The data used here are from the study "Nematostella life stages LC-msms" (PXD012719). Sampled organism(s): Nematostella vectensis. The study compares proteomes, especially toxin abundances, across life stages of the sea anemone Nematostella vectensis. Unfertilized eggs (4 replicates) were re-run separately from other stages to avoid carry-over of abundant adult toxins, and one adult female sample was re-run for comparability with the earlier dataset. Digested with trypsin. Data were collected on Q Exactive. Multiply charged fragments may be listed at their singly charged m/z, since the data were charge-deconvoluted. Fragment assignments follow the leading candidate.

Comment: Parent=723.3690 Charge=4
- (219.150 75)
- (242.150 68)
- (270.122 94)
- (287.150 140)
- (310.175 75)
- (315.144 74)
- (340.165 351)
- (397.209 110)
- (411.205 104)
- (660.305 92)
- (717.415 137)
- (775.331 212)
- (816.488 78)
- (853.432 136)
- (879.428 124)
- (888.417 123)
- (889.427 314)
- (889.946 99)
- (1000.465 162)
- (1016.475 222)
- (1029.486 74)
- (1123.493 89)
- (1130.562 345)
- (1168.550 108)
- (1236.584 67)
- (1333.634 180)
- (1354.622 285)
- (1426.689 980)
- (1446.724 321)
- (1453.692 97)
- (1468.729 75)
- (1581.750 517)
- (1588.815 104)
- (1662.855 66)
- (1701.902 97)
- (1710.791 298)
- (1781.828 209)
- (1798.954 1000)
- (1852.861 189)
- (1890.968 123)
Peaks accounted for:
- y7, 717.415
- y8 +V, 816.488
- y15, 1662.855
- y17 +LD, 1890.968
- b8, 853.432
- b13-H2O, 1426.689
- b18-NH3^2, 1029.486
Top candidate: GVFHGIQNFLDSEKYAHMVGLETGLK - about even